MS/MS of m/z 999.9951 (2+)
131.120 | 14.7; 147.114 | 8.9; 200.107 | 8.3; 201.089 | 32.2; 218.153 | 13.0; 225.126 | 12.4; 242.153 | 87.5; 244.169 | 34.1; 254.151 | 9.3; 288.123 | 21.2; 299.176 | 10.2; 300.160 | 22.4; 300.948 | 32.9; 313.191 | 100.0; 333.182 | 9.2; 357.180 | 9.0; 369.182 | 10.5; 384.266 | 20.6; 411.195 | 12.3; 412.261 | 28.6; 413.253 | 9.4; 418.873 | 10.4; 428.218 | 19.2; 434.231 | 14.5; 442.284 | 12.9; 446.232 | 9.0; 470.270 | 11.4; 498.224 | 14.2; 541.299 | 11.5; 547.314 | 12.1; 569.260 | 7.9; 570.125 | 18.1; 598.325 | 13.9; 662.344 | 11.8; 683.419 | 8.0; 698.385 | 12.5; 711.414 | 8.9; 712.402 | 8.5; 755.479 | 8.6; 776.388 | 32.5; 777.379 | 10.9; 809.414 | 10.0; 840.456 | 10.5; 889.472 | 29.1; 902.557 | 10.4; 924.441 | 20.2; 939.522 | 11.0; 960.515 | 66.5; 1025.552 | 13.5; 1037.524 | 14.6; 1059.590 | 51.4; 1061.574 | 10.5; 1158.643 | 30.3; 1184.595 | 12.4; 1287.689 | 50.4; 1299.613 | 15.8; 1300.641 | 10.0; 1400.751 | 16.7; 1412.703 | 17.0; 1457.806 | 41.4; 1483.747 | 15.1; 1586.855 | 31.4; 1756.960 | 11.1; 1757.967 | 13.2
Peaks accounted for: y1 147.114 | y2 244.169 | y4 446.232 | y7 809.414 | y8 924.441 | y9 1037.524 | y10 1184.595 | y11 1299.613 | y12 1412.703 | y13 1483.747 | b2 201.089 | b3 300.160 | y4-H2O 428.218 | y5-H2O 541.299 | b4-H2O 369.182 | b5-H2O 498.224 | b6-H2O 569.260 | internal SEA 288.123
Candidate sequences:
1) EAVSEALDFIDSYLSDPK	0.99
Theoretical neutral mass: 1997.9470 Da | Mass error: +14.3 ppm | Matched intensity: 23% | Order taken from the database: E1-A2, S4-E5, S12-L14, S15-D16

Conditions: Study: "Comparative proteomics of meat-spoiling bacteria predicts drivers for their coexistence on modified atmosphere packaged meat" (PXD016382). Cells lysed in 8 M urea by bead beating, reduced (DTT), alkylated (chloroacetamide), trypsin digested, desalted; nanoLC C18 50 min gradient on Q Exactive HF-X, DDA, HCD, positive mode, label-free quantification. Experimental condition: material: bacterial cells; medium: meat simulation medium; time: exponential growth phase. For digestion, trypsin was used. Instrument and fragmentation method: Q Exactive HF-X, HCD.